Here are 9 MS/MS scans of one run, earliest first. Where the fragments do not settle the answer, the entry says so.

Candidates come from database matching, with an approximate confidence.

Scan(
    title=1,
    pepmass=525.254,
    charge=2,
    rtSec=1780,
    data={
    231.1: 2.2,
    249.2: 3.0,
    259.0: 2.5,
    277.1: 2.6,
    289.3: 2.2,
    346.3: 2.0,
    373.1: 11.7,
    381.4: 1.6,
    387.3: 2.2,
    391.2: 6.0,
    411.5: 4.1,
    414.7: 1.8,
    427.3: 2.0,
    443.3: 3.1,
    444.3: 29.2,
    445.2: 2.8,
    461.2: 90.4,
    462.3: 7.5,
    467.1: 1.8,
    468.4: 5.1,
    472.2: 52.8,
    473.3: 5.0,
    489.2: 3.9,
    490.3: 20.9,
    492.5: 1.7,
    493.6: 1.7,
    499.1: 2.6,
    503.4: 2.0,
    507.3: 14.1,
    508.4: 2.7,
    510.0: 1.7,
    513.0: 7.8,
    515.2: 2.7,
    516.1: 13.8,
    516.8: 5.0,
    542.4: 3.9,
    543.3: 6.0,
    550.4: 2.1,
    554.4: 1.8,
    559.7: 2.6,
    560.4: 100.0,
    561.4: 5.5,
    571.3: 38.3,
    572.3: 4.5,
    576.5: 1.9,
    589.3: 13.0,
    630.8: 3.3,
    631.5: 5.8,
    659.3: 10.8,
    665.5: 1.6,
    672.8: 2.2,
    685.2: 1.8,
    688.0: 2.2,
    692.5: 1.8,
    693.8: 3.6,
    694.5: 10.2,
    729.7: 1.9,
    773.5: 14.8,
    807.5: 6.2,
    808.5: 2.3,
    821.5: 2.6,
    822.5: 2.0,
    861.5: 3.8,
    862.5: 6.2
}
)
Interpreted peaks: y2 +NR (289.3); y4 +N[+0.9840]G (461.2); y4^2+ (231.1); y5 +V (560.4); y6 +V (659.3); y7 +N (773.5); b2 +EF (277.1); b3 +N (391.2); b4 +V (490.3); b5 +V (589.3); y4-NH3 (444.3); y5-NH3 (543.3); b2-H2O (259.0); b3-H2O (373.1); b4-H2O (472.2); b5-H2O (571.3); a2 (249.2); precursor-H2O^2+ (516.1); y4-NH3 isotope (445.2)
Proposed peptide: EFNVVN[+0.9840]GNR
Probability: 0.90
Alternative assignments: EFNVVNGN[+0.9840]R [0.05]
Mods: deamidation on N6
Formula: C44H68N14O16
Monoisotopic mass: 1048.4938 Da
Residues the ladder does not order: E1-F2, N6-G7, N8-R9

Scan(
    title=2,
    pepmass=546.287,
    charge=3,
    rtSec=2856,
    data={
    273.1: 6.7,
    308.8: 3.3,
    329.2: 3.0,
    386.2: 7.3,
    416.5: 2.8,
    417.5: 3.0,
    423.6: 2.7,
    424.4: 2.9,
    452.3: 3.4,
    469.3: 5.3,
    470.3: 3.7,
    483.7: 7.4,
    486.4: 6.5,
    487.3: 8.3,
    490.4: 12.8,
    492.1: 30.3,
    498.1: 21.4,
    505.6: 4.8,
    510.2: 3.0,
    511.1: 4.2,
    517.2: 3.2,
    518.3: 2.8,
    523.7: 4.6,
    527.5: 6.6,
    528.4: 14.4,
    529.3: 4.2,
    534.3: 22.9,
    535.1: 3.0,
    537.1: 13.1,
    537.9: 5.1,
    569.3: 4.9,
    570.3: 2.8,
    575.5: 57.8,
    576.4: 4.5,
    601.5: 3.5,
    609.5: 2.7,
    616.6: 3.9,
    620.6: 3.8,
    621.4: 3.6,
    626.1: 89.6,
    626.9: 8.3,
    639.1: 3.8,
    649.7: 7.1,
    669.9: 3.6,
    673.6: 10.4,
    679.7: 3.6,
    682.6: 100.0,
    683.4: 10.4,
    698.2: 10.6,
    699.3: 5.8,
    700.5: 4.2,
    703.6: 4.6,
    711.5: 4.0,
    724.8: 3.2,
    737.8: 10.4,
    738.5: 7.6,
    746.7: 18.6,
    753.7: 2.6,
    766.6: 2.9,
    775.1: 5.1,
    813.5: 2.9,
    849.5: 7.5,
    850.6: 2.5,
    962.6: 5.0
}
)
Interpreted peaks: y8^2+ (490.4); y10^2+ +GI (575.5); y11^2+ +T (626.1); y12^2+ +L (682.6); y13^2+ +Q (746.7); y13^3+ (498.1); b3 +SGQ (273.1); b4 +L (386.2); b5 +T (487.3); y12-H2O^2+ (673.6); y13-H2O^3+ (492.1); b5-H2O (469.3); y13-H2O^2+ or y13-NH3^2+ (737.8)
Proposed peptide: SGQLTGIFTDGDLRR as its M+1 isotope
Probability: 0.99
Mods: none
Formula: C69H114N22O24
Monoisotopic mass: 1634.8376 Da
Residues the ladder does not order: S1-G2, G6-I7, F8-R15

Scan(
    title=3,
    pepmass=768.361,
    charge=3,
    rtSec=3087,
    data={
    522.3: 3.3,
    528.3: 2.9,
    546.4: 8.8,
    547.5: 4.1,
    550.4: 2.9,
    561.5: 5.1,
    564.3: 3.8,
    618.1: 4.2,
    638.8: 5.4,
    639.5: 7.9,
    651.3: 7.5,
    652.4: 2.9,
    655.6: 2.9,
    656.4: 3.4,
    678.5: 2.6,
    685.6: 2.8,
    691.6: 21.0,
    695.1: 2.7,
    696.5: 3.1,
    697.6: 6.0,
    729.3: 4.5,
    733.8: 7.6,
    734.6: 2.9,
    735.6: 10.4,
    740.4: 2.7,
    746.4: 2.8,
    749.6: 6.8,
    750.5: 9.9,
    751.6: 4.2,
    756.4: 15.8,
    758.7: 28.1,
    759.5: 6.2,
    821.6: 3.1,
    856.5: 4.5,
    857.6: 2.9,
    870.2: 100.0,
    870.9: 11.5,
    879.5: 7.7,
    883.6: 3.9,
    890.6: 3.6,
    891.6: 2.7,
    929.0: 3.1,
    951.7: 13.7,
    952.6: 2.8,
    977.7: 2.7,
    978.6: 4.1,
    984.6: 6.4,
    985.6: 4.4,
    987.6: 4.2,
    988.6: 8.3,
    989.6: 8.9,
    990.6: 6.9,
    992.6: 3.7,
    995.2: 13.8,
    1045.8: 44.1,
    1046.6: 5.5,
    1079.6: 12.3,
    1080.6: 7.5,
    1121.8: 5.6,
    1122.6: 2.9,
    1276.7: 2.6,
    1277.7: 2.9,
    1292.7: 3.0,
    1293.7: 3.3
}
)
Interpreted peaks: y12^2+ (735.6); y15^2+ +PGD (870.2); y16^2+ +Y (951.7); y17^2+ +S (995.2); y18^2+ +T (1045.8); b5 (564.3); b5-H2O (546.4); b5-H2O isotope (547.5)
Proposed peptide: VLTSYPGDPYDASRFPEMEK as its M+1 isotope
Probability: 0.90
Mods: none
Formula: C103H152N24O34S
Monoisotopic mass: 2301.0623 Da
Residues the ladder does not order: V1-L2, P6-D8, P9-K20

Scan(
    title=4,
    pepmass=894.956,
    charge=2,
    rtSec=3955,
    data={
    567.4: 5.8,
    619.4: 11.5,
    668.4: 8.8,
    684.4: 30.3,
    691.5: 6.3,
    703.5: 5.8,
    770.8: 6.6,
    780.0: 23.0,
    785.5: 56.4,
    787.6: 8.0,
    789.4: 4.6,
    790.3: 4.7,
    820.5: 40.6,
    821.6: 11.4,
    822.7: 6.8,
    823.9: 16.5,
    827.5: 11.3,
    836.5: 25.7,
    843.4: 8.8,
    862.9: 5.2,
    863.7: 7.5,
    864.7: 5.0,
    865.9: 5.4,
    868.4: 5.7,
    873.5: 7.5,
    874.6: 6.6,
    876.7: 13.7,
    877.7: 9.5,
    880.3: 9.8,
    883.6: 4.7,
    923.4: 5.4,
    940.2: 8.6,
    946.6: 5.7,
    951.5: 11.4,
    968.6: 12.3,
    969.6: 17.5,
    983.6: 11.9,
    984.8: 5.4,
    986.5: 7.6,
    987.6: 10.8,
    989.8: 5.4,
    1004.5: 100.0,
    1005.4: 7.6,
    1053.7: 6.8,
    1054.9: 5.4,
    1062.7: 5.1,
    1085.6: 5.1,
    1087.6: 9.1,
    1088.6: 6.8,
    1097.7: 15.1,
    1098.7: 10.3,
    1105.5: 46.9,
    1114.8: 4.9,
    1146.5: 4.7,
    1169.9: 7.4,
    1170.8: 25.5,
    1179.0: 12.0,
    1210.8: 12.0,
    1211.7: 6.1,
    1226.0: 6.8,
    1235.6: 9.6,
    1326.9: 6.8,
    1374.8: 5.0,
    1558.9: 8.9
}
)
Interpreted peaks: y7 (820.5); y8 +Y (983.6); y9 +N (1097.7); y10 +L (1210.8); b6 (691.5); b8 +NY (968.6); b8-NH3 (951.5); y7 isotope (821.6); y8 isotope (984.8); y9 isotope (1098.7); y10 isotope (1211.7)
Proposed peptide: DVSLYLNYPLYSNAR as its M+1 isotope
Probability: 0.99
Mods: none
Formula: C82H122N20O25
Monoisotopic mass: 1786.8890 Da
Residues the ladder does not order: D1-Y5, P9-R15

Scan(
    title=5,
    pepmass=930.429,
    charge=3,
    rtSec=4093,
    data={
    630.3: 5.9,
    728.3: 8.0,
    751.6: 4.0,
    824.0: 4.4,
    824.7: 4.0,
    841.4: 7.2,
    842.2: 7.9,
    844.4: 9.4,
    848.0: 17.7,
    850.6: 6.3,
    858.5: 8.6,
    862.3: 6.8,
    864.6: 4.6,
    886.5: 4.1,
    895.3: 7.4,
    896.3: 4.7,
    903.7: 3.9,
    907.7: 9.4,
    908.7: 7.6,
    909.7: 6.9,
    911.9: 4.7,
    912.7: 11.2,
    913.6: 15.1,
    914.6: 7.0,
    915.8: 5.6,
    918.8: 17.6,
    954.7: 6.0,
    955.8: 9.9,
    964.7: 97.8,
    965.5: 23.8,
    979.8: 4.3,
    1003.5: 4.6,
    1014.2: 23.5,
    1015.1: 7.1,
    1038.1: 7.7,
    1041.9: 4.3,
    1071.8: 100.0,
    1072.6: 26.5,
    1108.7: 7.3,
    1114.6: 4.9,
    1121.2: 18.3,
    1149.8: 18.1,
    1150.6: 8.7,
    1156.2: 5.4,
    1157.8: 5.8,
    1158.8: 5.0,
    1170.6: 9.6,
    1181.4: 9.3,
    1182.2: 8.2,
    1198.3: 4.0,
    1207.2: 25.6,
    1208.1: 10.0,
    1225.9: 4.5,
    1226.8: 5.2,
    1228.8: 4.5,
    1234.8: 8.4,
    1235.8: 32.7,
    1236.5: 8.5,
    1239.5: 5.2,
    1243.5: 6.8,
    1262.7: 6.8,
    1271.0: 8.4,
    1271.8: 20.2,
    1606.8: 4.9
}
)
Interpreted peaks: y11 (1271.8); y15^2+ (858.5); y17^2+ +PD (964.7); y18^2+ +V (1014.2); y19^2+ +D (1071.8); y20^2+ +V (1121.2); y21^2+ +G (1149.8); y22^2+ +N[+0.9840] (1207.2); y23^2+ +G (1235.8); y24^2+ +A (1271.0); y24^3+ (848.0); b9 (862.3); b24^2+ (1234.8); b7-H2O (630.3); b9-H2O (844.4); y17-H2O^2+ or y17-NH3^2+ (955.8)
Proposed peptide: FTAGN[+0.9840]GVDVPDTLDDSNMVAFGKDFR
Probability: 0.90
Mods: deamidation on N5
Formula: C121H181N31O43S
Monoisotopic mass: 2788.2650 Da
Residues the ladder does not order: F1-T2, P10-D11, T12-D15, S16-D24, F25-R26

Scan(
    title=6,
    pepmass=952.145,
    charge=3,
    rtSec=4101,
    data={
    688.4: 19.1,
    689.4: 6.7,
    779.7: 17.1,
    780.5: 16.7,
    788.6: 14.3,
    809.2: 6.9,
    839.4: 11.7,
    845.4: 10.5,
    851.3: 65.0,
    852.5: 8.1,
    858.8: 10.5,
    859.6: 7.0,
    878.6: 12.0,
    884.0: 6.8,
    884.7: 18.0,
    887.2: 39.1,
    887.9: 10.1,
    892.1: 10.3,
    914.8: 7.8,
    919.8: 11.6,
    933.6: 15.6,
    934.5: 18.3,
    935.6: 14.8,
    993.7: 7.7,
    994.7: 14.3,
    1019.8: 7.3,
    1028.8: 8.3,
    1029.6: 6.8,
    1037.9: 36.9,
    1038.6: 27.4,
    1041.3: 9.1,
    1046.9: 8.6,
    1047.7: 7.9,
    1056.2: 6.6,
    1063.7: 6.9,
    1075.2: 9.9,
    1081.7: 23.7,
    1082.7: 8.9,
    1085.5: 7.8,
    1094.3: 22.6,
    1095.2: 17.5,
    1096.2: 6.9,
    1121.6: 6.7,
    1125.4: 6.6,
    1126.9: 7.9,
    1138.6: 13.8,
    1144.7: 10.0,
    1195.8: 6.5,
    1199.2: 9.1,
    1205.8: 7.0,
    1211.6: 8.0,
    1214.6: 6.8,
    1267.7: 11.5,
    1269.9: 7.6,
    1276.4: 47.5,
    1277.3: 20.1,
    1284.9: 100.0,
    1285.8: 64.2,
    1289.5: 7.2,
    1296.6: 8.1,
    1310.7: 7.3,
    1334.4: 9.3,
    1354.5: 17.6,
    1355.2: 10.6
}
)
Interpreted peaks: y6 (688.4); y7 +Y (851.3); y11 (1310.7); y15^2+ (858.8); y18^2+ +TLG (994.7); y19^2+ +S (1037.9); y24^2+ (1284.9); b11 (1081.7); b12 +G (1138.6); b13 +G (1195.8); b23^2+ (1205.8); y8-H2O (934.5); b12-NH3 (1121.6); b20-H2O^2+ (993.7); b21-H2O^2+ (1075.2); b18-H2O^2+ or y16-H2O^2+ (878.6); y16^2+ or b18^2+ (887.2); y6 isotope (689.4); y7 isotope (852.5); b11 isotope (1082.7)
Proposed peptide: SVVPGQVISTLGGTFTN[+0.9840]NETYDQQGLK
Probability: 0.40
Alternative assignments: SVVPGQVISTLGGTFTNN[+0.9840]ETYDQQGLK [0.30]; other [0.30]

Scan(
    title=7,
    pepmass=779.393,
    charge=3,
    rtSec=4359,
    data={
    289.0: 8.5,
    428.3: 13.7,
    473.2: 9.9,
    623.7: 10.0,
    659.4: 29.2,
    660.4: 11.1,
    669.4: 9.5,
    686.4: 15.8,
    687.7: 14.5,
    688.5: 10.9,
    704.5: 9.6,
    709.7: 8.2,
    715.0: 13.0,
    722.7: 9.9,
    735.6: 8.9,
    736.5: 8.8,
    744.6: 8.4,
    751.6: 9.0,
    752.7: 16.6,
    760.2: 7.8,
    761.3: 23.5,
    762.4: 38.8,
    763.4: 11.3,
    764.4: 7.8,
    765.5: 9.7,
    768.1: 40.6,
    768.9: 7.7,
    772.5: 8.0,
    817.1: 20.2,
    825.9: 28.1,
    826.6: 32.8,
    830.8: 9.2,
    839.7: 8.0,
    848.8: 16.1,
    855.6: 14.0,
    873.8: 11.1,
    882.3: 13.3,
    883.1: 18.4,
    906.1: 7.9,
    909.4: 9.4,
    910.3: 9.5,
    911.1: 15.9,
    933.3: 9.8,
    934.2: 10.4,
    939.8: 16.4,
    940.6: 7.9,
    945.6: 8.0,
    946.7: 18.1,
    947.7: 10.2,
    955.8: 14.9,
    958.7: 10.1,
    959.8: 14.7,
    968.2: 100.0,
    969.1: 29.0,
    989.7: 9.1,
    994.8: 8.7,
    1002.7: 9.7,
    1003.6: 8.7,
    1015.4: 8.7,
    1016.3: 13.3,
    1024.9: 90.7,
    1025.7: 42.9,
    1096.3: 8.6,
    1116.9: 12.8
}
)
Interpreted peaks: y4 (473.2); y5 +W (659.4); y6 +I (772.5); y8 +TE (1002.7); y10^2+ +PF (623.7); y12^2+ +EK (752.7); y13^2+ +F (825.9); y14^2+ +I (882.3); y15^2+ +N (939.8); y16^2+ +G (968.2); y17^2+ +L (1024.9); b2 +NC[+71.0371] (289.0); b6 (686.4); b14^2+ (839.7); b16^2+ +WN (989.7); b6-NH3 (669.4); y5 isotope (660.4)
Proposed peptide: NC[+71.0371]LGNIFEKPFTEIWNSPR
Probability: 0.90
Mods: propionamide on C2
Formula: C106H158N28O30S
Monoisotopic mass: 2335.1419 Da
Residues the ladder does not order: N1-C2, E8-K9, P10-F11, T12-E13, S17-R19

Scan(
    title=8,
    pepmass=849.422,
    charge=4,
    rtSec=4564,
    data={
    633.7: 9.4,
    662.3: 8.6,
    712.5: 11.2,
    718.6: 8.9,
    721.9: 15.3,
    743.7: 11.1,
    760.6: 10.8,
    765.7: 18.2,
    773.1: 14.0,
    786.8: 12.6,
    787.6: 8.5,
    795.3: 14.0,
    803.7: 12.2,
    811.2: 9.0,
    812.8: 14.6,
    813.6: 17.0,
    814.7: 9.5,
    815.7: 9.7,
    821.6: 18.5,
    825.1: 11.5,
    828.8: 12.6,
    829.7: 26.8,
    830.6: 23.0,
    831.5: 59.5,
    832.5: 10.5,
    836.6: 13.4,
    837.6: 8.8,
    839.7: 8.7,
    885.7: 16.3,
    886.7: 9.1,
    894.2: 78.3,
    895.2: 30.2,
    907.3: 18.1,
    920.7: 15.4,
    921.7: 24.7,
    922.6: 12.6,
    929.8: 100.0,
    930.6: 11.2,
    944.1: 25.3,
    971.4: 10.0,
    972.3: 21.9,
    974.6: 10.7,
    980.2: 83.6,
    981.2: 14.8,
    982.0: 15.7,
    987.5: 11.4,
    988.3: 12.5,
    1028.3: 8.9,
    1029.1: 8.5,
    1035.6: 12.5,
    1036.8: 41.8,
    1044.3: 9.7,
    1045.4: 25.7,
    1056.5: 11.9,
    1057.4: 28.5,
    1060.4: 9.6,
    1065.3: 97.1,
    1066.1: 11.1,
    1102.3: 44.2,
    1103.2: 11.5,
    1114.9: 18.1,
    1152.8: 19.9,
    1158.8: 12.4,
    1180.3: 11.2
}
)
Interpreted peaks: y14^2+ (894.2); y15^2+ +A (929.8); y16^2+ +T (980.2); y17^2+ +I (1036.8); y18^2+ +G (1065.3); y19^2+ +V (1114.9); y20^2+ +M (1180.3); b6 (712.5)
Proposed peptide: FNTAMFPILMVGITAEQSYPELFDM[+15.9949]IDKR as its M+1 isotope
Probability: 0.90
Alternative assignments: FNTAMFPILM[+15.9949]VGITAEQSYPELFDMIDKR as its M+1 isotope [0.05]
Mods: oxidation on M25
Formula: C154H237N35O45S3
Monoisotopic mass: 3392.6495 Da
Residues the ladder does not order: F1-F6, P7-L9, E16-R29

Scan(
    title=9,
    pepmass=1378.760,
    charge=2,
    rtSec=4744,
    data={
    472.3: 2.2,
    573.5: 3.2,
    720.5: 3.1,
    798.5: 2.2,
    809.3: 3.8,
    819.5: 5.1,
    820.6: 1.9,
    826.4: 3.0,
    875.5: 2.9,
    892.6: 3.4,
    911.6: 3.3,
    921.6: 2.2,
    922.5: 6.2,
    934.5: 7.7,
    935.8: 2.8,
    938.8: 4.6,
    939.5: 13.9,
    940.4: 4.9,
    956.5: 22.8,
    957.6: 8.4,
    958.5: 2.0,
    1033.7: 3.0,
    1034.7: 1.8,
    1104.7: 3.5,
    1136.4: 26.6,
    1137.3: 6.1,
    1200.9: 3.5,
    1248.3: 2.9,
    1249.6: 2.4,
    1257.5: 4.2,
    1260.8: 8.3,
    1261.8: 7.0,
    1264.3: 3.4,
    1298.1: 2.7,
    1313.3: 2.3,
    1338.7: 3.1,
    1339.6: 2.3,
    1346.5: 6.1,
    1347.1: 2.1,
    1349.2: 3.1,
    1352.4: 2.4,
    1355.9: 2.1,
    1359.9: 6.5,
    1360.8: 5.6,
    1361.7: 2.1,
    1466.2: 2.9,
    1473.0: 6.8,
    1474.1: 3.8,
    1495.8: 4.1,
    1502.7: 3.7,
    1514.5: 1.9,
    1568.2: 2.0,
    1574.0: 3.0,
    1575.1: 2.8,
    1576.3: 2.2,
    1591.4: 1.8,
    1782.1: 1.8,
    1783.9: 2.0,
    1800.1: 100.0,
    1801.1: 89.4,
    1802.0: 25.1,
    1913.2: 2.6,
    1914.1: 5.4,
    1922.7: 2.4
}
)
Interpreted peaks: y5 (573.5); y6 +F (720.5); y7 +V (819.5); y8 +D (934.5); y9 +V (1033.7); y11 +NL (1260.8); y12 +V (1359.9); y13 +L (1473.0); y14 +T (1574.0); y16 +PE (1800.1); y17 +I (1913.2); y20^2+ +PM[+15.9949]N (1136.4); y21^2+ +E (1200.9); b8 (956.5); b13 (1495.8); y16-H2O (1782.1); b7-NH3 (826.4); b8-NH3 (939.5); y7 isotope (820.6); b8-NH3 isotope (940.4); b8 isotope (957.6); y9 isotope (1034.7); y11 isotope (1261.8); y12 isotope (1360.8); y13 isotope (1474.1); y14 isotope (1575.1); y16 isotope (1801.1)
Proposed peptide: LQNEPM[+15.9949]NIPETLVNLVDVFITLVK as its M+1 isotope
Probability: 0.90
Mods: oxidation on M6
Formula: C125H207N29O38S
Monoisotopic mass: 2754.4878 Da
Residues the ladder does not order: L1-N3, P5-N7, P9-E10, N14-L15, I20-K24

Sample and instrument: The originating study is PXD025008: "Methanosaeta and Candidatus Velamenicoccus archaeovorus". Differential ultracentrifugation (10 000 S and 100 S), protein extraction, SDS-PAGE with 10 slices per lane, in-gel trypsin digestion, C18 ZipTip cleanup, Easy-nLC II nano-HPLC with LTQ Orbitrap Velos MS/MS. Sample conditions: run type: fraction series; organism: Methanosaeta and Candidatus Velamenicoccus archaeovorus (enrichment culture); material: cells; medium: methanogenic medium with limonene as carbon source; extract: 10 000 S pellet (10kS cells); fraction: gel slice 02. The digestion used trypsin. Instrument: LTQ Orbitrap Velos; fragmentation: CID. Expect fragment mass errors of up to 0.5 m/z.